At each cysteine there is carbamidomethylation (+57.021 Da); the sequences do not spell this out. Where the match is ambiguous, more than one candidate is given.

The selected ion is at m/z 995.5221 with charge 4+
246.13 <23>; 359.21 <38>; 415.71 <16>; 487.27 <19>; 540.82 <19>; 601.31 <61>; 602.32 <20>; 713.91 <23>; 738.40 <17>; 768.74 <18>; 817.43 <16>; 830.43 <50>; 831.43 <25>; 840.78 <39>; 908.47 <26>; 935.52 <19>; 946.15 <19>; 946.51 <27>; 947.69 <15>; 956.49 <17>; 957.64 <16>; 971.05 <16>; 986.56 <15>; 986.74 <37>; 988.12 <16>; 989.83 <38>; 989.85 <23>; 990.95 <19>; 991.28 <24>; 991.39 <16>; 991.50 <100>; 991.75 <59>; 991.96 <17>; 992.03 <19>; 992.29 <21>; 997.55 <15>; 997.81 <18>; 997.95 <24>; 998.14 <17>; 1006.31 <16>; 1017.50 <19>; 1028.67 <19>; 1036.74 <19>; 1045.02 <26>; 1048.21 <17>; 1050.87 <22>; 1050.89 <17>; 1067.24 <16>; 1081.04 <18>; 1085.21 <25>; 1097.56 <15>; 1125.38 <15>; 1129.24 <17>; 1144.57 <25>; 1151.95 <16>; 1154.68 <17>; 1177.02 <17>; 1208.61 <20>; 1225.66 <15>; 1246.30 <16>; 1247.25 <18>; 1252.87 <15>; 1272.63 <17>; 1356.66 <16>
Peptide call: QVAGKLKLELAQFAELEAFSQFASDLDQATQNQLAR
Conf.: very likely, 90%
Formula: C176H280N48O57 | Calculated monoisotopic mass: 3978.0487 Da | Mass error: +2.7 ppm | Bond coverage: 13 of 35 | Order taken from the database: Q1-L10, A11-F13, A14-E15, L16-A18, F19-Q21, S24-L26, D27-A29, T30-Q31, A35-R36
Fragment assignments: 246.13 = y2 | 359.21 = y3 | 415.71 = y7^2+ | 487.27 = y4 | 540.82 = b10^2+ | 601.31 = y5 | 602.32 = y5 M+1 | 713.91 = b13^2+ | 817.43 = b22^3+ | 830.43 = y7 | 831.43 = y7 M+1 | 840.78 = b23^3+ | 971.05 = b18^2+ | 991.28 = precursor-18^4+ | 1050.87 = b29^3+ | 1144.57 = y10 | 1151.95 = b21^2+ | 1177.02 = y21^2+

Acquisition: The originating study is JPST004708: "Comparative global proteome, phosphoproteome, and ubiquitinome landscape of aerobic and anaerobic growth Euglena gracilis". Taxon: Euglena gracilis. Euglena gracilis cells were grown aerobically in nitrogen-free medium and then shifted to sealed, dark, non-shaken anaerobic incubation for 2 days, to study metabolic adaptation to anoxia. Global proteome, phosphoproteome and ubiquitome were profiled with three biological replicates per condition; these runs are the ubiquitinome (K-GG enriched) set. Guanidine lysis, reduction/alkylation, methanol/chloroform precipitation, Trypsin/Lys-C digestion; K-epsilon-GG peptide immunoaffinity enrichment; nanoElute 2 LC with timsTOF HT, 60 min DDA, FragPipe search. Digestion was done with trypsin. Fragments were measured at unit resolution, so match them within 0.5 m/z.